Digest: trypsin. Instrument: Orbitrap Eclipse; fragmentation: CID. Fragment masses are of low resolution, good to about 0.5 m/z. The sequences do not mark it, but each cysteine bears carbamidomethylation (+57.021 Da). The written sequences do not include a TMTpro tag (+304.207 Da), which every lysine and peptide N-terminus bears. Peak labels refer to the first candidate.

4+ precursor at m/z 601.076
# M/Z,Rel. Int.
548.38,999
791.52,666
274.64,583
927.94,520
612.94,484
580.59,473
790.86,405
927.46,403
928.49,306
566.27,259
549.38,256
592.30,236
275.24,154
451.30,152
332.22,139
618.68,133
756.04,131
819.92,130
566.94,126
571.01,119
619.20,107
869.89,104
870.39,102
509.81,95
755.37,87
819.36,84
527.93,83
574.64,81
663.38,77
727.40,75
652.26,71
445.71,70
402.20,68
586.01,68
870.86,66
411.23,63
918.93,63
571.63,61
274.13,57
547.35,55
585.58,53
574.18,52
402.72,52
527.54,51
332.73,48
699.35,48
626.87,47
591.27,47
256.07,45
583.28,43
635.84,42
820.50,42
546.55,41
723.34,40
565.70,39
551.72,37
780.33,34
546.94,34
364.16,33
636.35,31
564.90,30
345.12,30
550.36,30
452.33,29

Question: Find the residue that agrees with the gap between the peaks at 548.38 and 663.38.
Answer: A difference of 115.00 is observed; it matches aspartate (D), residue mass 115.03.

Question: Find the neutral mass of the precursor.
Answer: 2400.275 Da [(m/z − 1.00728) × 4].

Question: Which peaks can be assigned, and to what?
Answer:
- y1 +K, 451.30
- y2 +P, 548.38
- y2²⁺, 274.64
- y3 +D, 663.38
- y3²⁺, 332.22
- y10²⁺, 635.84
- b4, 727.40
- b6²⁺ +YQ, 509.81
- b7²⁺ +L, 566.27
- b11²⁺, 755.37
- b12²⁺ +A, 790.86
- b13²⁺ +G, 819.92
- b14²⁺ +T, 869.89
- b15²⁺ +D, 927.94
- y2 M+1, 549.38

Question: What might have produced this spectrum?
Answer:
#1 FM(ox)GAYQLAGHLAGTDPK: near certain, 99%

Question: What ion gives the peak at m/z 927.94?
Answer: Ion: b15²⁺. m/z: 927.94. Corresponds to the first 15 residues (FMGAYQLAGHLAGTD), charge 2+.

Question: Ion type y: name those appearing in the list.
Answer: y1, y2, y3 and y10.

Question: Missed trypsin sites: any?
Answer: No missed sites.